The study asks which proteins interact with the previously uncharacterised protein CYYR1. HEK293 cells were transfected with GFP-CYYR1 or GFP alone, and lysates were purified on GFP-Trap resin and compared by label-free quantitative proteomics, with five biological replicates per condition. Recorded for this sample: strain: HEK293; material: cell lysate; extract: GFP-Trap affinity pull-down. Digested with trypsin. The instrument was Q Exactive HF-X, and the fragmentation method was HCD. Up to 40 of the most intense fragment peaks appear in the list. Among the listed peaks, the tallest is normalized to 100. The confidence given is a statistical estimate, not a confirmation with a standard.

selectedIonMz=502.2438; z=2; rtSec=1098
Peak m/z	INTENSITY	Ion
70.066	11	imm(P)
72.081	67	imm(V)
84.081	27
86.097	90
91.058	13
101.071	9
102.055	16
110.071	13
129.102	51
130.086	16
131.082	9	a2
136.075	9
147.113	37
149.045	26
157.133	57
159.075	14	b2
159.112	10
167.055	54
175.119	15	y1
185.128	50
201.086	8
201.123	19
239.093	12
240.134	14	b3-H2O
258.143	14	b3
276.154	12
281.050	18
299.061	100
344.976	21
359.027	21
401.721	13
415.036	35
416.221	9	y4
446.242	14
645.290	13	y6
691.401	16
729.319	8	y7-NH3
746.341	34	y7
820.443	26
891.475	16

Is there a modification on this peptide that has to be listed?
No reportable modification.

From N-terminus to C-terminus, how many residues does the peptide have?
It contains 10 residues.

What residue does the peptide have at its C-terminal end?
R (arginine).

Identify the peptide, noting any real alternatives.
1. ASVTNDSGPR - very high

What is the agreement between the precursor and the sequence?
The theoretical value, m/z 502.2438, yields a relative error of 0.0 ppm.

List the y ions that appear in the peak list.
y1, y4, y6 and y7.

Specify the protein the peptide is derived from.
Elongator complex protein 4 (ELP4, Q96EB1), residues 36 to 45.

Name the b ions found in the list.
b2 and b3.